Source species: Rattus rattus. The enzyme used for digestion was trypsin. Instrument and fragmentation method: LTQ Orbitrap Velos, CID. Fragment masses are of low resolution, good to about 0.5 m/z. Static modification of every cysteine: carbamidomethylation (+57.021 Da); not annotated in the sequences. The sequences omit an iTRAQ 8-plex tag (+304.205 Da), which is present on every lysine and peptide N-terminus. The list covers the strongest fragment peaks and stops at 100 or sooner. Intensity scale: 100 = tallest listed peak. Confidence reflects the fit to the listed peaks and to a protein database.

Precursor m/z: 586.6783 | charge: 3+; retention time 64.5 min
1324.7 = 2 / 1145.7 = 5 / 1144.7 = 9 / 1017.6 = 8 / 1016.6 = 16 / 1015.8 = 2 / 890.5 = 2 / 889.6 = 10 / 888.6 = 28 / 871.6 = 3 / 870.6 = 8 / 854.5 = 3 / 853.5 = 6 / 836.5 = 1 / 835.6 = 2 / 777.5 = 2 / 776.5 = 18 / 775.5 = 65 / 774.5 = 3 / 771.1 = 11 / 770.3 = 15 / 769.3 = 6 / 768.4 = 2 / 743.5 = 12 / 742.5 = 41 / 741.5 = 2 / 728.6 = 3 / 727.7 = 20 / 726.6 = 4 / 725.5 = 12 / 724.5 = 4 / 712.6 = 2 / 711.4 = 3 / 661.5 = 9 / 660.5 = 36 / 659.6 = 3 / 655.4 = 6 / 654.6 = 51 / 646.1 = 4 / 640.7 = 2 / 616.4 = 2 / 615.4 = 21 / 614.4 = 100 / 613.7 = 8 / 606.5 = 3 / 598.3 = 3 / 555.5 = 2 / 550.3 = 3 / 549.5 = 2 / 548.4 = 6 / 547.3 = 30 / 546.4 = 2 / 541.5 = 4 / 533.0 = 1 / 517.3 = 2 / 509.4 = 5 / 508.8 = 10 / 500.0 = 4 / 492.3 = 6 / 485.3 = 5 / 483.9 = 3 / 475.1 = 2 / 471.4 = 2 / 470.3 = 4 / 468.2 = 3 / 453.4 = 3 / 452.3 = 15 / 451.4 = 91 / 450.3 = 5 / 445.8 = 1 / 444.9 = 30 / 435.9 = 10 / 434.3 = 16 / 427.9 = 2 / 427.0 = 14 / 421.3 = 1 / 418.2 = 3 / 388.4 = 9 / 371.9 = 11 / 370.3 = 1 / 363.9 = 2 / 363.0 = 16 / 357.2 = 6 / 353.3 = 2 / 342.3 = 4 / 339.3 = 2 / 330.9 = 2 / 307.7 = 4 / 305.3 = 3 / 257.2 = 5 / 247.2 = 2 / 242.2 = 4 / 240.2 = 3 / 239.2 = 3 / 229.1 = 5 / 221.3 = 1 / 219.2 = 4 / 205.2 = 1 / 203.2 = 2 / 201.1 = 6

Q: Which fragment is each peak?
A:
mz,ion
614.4,y2
451.4,y1
775.5,b4
654.6,b8^2
742.5,y3
660.5,b3
547.3,b2
444.9,b5^2
888.6,b5
615.4,y2 13C
776.5,b4 13C
1016.6,b6
434.3,b1
452.3,y1 13C
743.5,y3 13C
725.5,y3-NH3
371.9,y3^2
508.8,b6^2
435.9,y4^2 or b5-H2O^2
889.6,b5 13C
388.4,b4^2
661.5,b3 13C
1144.7,b7
1017.6,b6 13C
548.4,b2 13C
492.3,y5^2
853.5,y4-NH3
1145.7,b7 13C
724.5,y3-H2O
307.7,y2^2
726.6,y3-NH3 13C
854.5,y4-NH3 13C
606.5,y7^2

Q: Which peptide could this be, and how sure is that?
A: EIIDLQQYK
Conf.: 0.99